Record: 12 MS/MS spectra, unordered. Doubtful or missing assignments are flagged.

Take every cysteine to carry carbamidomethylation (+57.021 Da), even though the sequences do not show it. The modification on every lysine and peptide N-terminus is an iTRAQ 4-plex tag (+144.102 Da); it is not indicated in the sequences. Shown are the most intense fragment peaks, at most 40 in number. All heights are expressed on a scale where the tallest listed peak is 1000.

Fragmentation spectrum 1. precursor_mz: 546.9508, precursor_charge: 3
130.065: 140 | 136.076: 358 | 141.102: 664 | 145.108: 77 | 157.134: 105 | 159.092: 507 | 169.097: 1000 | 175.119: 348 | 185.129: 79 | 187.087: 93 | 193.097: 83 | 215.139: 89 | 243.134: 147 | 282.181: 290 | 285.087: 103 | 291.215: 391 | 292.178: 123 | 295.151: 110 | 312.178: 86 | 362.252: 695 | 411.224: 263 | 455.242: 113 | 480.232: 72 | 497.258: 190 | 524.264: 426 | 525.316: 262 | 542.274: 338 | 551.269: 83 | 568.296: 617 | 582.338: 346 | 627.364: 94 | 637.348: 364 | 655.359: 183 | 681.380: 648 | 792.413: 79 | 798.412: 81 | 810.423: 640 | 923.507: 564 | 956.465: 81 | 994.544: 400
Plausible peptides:
* FYSLWDTGYAK (99%)
PTMs: only the fixed ones; Elemental formula: C74[13C]6H111N15[15N]2O20; Calculated mass: 1637.8333 Da; Precursor mass error: -1.7 ppm; Explained intensity: 39%; From protein: Dolichyl-diphosphooligosaccharide--protein glycosyltransferase subunit STT3B (Stt3b, Q3TDQ1); Measured neutral mass: 1637.831 Da
Labelled peaks: 362.252 y2; 159.092 imm W; 524.264 b3-18; 291.215 y1; 637.348 b4-18; 136.076 imm Y; 582.338 y4; 542.274 b3; 525.316 y3; 655.359 b4; 292.178 b1; 455.242 b2; 627.364 a4; 798.412 y6; 956.465 b6; 145.108 tag ion

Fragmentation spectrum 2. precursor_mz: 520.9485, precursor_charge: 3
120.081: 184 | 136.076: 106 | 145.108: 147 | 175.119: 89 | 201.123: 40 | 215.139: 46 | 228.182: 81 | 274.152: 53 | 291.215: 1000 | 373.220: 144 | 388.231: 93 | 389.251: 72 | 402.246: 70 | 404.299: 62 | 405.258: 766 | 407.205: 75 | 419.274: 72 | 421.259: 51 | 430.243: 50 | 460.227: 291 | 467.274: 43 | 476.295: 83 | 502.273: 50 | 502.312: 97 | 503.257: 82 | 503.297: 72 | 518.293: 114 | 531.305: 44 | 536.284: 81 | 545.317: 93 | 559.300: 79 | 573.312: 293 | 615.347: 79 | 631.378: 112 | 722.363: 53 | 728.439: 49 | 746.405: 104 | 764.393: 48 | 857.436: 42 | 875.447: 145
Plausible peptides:
* NSNILEDLETLR (99%)
PTMs: only the fixed ones; Elemental formula: C63[13C]3H113N18[15N]O24; Calculated mass: 1559.8277 Da; Precursor mass error: -2.6 ppm; Explained intensity: 29%; From protein: Coatomer subunit delta (Arcn1, Q5XJY5); Measured neutral mass: 1559.824 Da
Labelled peaks: 573.312 b4; 460.227 b3; 145.108 tag ion; 875.447 y7; 518.293 y4; 631.378 y5; 746.405 y6; 545.317 a4; 175.119 y1; 389.251 y3; 857.436 y7-18

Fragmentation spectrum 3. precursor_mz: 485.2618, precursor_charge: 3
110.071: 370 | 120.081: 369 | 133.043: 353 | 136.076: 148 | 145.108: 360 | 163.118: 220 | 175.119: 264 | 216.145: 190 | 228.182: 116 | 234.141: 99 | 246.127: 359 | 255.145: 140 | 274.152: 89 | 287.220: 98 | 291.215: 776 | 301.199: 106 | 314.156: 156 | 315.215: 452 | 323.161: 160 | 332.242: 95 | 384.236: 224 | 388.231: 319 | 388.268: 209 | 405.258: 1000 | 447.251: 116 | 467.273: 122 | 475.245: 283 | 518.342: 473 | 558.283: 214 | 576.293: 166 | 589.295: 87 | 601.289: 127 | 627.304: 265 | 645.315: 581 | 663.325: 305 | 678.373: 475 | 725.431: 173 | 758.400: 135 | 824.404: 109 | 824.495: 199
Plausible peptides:
* AVCTSICINK (99%)
PTMs: only the fixed ones; Elemental formula: C55[13C]6H108N16[15N]2O18S2; Calculated mass: 1452.7672 Da; Precursor mass error: -2.5 ppm; Explained intensity: 60%; From protein: WAP four-disulfide core domain protein 6B (Wfdc6b, F6ULY1); Measured neutral mass: 1452.764 Da
Labelled peaks: 405.258 y2; 291.215 y1; 645.315 b5-18; 678.373 y4; 518.342 y3; 315.215 b2; 145.108 tag ion; 133.043 imm C(cam); 388.231 y2-17; 663.325 b5; 475.245 b3; 558.283 b4-18; 216.145 b1; 576.293 b4; 758.400 b6-18; 447.251 a3; 287.220 a2

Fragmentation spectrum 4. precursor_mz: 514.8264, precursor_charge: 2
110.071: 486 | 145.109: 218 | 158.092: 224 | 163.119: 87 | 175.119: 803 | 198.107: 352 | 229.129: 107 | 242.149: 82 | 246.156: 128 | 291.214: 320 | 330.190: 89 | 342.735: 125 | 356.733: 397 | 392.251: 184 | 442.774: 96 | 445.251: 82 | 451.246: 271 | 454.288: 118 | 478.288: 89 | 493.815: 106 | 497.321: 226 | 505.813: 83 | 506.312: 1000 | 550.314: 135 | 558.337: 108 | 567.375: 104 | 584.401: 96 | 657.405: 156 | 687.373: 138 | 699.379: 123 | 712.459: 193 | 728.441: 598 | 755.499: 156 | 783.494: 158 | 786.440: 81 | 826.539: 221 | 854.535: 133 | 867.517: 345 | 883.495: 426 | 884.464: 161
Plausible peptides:
* RAVLQAAR (99%)
PTMs: only the fixed ones; Elemental formula: C41[13C]3H81N16[15N]O11; Calculated mass: 1027.6372 Da; Precursor mass error: +1.0 ppm; Explained intensity: 58%; From protein: Hypoxia up-regulated protein 1 (Hyou1, Q9JKR6); Measured neutral mass: 1027.638 Da
Labelled peaks: 506.312 p-17^2; 175.119 y1; 728.441 y7; 356.733 b5^2; 158.092 y1-17; 826.539 a7; 145.109 tag ion; 712.459 b5; 392.251 b6^2; 783.494 b6; 755.499 a6; 657.405 y6; 854.535 b7; 246.156 y2; 454.288 b3-17; 558.337 y5; 229.129 y2-17; 567.375 b4-17; 584.401 b4; 445.251 y4; 242.149 internal LQ

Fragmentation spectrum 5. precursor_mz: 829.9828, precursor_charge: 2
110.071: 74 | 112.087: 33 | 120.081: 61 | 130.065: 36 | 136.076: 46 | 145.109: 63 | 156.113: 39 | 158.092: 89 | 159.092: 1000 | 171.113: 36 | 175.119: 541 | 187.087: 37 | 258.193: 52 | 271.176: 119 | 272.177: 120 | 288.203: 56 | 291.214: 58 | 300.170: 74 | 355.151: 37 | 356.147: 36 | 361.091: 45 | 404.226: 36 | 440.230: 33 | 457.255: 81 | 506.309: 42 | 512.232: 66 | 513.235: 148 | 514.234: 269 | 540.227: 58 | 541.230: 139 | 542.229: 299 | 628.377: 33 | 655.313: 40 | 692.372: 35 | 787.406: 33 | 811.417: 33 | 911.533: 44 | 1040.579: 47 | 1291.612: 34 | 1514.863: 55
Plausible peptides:
* TTGIATIEVFLPPR (60%)
* IAYM(ox)LVVHGRAIR (10%)
More than one sequence is compatible with the scan.
Measured neutral mass: 1657.951 Da
Labelled peaks, assuming the first: 175.119 y1; 272.177 y2; 158.092 y1-17; 145.109 tag ion; 120.081 imm F; 404.226 b3; 628.377 y11^2; 112.087 imm R-17

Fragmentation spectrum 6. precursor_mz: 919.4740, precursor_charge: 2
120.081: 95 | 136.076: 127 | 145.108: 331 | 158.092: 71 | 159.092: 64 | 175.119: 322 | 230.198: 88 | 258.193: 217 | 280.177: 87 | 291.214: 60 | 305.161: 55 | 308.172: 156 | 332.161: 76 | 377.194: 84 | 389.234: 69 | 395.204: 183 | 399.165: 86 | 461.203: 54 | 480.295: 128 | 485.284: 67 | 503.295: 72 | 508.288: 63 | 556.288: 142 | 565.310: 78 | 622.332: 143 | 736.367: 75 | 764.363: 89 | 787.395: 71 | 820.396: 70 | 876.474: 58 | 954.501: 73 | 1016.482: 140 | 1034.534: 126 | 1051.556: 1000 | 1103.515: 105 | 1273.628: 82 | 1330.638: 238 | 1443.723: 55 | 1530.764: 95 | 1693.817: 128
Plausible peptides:
* YSIGGLSPFSEYAFR (90%)
PTMs: only the fixed ones; Elemental formula: C84[13C]3H124N19[15N]O24; Calculated mass: 1836.9168 Da; Precursor mass error: +9.0 ppm; Explained intensity: 55%; From protein: Receptor-type tyrosine-protein phosphatase F (Ptprf, A2A8L5); Measured neutral mass: 1836.933 Da
Labelled peaks: 145.108 tag ion; 175.119 y1; 1330.638 y12; 395.204 b2; 308.172 b1; 622.332 b5; 556.288 y4; 1016.482 y8; 480.295 a3; 136.076 imm Y; 1103.515 y9; 120.081 imm F; 1530.764 y14; 280.177 a1; 377.194 b2-18; 1273.628 y11; 565.310 b4; 332.161 internal SPF; 158.092 y1-17; 508.288 b3; 305.161 y2-17; 1443.723 y13; 461.203 internal PFSE

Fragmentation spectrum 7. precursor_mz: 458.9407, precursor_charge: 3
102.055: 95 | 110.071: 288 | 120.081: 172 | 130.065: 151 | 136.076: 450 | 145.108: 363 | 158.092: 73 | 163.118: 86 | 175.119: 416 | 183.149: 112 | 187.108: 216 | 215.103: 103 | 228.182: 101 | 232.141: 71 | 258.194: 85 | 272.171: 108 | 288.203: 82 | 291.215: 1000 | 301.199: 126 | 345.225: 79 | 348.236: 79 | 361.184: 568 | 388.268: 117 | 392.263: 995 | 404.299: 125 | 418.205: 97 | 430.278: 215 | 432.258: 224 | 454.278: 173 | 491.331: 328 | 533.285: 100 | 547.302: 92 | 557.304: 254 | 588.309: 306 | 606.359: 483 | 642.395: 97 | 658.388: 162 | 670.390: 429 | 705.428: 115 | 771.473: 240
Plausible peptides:
* SEVPLVDVTK (99%)
PTMs: only the fixed ones; Elemental formula: C56[13C]6H107N13[15N]2O19; Calculated mass: 1373.8010 Da; Precursor mass error: -0.5 ppm; Explained intensity: 57%; From protein: Unconventional myosin-Ib (Myo1b, P46735); Measured neutral mass: 1373.800 Da
Labelled peaks: 291.215 y1; 392.263 y2; 361.184 b2; 606.359 y4; 670.390 b5; 145.108 tag ion; 491.331 y3; 557.304 b4; 432.258 a3; 187.108 internal VD-28; 705.428 y5; 215.103 internal VD; 642.395 a5; 102.055 imm E; 232.141 b1

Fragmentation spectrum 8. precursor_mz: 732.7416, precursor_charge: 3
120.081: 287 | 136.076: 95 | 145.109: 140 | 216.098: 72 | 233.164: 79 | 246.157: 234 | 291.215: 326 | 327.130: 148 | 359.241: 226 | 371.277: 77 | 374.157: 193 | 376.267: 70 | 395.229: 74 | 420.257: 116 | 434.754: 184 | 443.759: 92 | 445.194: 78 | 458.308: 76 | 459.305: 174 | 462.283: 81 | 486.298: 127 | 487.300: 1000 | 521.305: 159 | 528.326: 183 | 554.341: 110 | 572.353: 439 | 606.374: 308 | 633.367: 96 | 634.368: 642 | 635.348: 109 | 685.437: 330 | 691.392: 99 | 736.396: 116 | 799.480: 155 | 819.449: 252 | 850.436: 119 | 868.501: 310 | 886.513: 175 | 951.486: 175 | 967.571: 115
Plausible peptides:
* LLSNINSVFLTNTNTEK (99%)
PTMs: only the fixed ones; Elemental formula: C91[13C]6H162N24[15N]2O31; Calculated mass: 2195.2041 Da; Precursor mass error: -0.5 ppm; Explained intensity: 43%; From protein: Adhesion G protein-coupled receptor E5 (Adgre5, Q9Z0M6); Measured neutral mass: 2195.203 Da
Labelled peaks: 572.353 b4; 685.437 b5; 291.215 y1; 868.501 b7-18; 120.081 imm F; 951.486 y7; 886.513 b7; 521.305 y3; 799.480 b6; 145.109 tag ion; 850.436 y6; 420.257 y2; 736.396 y5; 967.571 b8-18; 554.341 b4-18; 635.348 y4; 371.277 b2; 458.308 b3; 216.098 internal TN

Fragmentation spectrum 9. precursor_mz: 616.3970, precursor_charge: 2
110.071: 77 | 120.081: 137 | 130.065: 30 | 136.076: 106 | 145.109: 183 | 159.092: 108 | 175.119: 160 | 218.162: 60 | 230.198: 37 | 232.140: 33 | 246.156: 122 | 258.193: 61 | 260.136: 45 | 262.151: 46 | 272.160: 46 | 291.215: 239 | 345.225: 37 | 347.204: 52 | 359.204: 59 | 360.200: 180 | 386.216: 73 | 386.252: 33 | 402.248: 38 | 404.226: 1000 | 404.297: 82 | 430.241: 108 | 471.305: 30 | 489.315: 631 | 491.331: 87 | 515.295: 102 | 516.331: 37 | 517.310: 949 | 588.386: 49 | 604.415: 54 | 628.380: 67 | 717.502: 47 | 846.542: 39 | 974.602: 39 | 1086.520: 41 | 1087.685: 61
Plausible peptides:
* LQELLSLK (99%)
PTMs: only the fixed ones; Elemental formula: C51[13C]6H102N12[15N]2O15; Calculated mass: 1230.7791 Da; Precursor mass error: +0.3 ppm; Explained intensity: 20%; From protein: Dynein axonemal intermediate chain 7 (Dnai7, Q6TDU8); Measured neutral mass: 1230.779 Da
Labelled peaks: 291.215 y1; 145.109 tag ion; 515.295 b3; 491.331 y3; 404.297 y2; 628.380 b4; 258.193 b1; 604.415 y4; 717.502 y5; 846.542 y6; 974.602 y7; 230.198 a1; 386.252 b2

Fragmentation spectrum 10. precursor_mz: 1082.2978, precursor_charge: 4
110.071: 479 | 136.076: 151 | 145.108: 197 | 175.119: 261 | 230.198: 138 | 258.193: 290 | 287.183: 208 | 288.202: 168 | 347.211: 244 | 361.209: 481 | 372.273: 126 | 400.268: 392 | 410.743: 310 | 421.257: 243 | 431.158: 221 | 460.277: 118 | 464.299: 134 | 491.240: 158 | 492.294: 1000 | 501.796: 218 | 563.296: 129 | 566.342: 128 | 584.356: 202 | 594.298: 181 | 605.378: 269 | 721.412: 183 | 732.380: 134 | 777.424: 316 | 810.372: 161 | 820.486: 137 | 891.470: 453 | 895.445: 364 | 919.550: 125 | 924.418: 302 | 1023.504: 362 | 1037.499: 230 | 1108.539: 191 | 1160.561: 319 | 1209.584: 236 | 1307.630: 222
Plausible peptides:
* AALPSHVVTM(ox)LDNFPTNLHPMSQLSAAITALNSESNFAR (50%)
* AALPSHVVTMLDNFPTNLHPM(ox)SQLSAAITALNSESNFAR (40%)
Too few site-determining ions to place the modification firmly.
From protein: Citrate synthase, mitochondrial (Cs, Q9CZU6); Measured neutral mass: 4325.162 Da
Labelled peaks, assuming the first: 361.209 b6^2; 110.071 imm H; 400.268 b3; 410.743 b7^2; 924.418 y8; 175.119 y1; 1209.584 y11; 1037.499 y9; 501.796 b9-18^2; 287.183 b2; 584.356 b5; 145.108 tag ion; 1108.539 y10; 721.412 b6; 594.298 y5; 810.372 y7; 820.486 b7; 563.296 internal PTNLH; 566.342 b5-18; 372.273 a3; 919.550 b8; 460.277 b8^2

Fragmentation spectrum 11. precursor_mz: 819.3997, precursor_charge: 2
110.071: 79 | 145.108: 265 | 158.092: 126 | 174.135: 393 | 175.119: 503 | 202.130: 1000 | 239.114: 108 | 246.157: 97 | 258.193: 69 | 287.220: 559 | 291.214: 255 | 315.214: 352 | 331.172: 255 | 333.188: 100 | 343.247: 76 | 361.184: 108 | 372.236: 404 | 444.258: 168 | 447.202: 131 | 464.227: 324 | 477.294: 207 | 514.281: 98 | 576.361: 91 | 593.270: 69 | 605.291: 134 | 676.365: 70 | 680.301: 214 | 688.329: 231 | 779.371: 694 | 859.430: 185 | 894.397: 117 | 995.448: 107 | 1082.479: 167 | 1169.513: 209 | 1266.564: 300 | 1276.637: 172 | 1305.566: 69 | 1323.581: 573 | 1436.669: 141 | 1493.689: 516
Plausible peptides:
* GIGPSSTDVSEMGTR (99%)
PTMs: only the fixed ones; Elemental formula: C63[13C]3H112N19[15N]O26S; Calculated mass: 1636.7848 Da; Precursor mass error: +0.0 ppm; Explained intensity: 72%; From protein: Fibrous sheath-interacting protein 2 (Fsip2, A2ARZ3); Measured neutral mass: 1636.785 Da
Labelled peaks: 202.130 b1; 779.371 y7; 1323.581 y13; 287.220 a2; 175.119 y1; 372.236 b3; 174.135 a1; 315.214 b2; 464.227 y4; 1266.564 y12; 145.108 tag ion; 680.301 y6; 1169.513 y11; 859.430 b8; 1082.479 y10; 1436.669 y14; 447.202 y4-17; 158.092 y1-17; 894.397 y8; 995.448 y9; 333.188 y3; 593.270 y5; 1305.566 y13-18

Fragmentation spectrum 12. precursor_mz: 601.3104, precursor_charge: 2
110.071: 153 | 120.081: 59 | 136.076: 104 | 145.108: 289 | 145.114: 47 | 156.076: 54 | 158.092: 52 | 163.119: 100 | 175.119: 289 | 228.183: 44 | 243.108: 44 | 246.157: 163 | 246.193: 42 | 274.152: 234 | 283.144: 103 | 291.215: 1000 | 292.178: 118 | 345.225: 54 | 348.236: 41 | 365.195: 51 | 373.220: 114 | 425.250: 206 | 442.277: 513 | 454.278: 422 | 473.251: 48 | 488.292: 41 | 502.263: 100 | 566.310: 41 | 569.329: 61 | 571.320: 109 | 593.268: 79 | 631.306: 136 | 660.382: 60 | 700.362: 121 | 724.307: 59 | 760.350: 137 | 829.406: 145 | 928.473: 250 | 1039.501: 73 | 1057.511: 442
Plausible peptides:
* EVEEEPGLR (99%)
PTMs: only the fixed ones; Elemental formula: C48[13C]3H84N13[15N]O19; Calculated mass: 1200.6108 Da; Precursor mass error: -3.8 ppm; Explained intensity: 47%; From protein: Hypoxia up-regulated protein 1 (Hyou1, Q9JKR6); Measured neutral mass: 1200.606 Da
Labelled peaks: 442.277 y4; 145.108 tag ion; 175.119 y1; 928.473 y8; 274.152 b1; 425.250 y4-17; 246.157 a1; 829.406 y7; 760.350 b5; 631.306 b4; 700.362 y6; 373.220 b2; 571.320 y5; 502.263 b3; 345.225 y3; 158.092 y1-17

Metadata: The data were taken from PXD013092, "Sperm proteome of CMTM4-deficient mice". Taxonomy: Mus musculus. Sample details: material: sperm; itraq mix: Cmtm4 knockout and wild type. Digestion protease: trypsin. What were the spectra measured on? Q Exactive.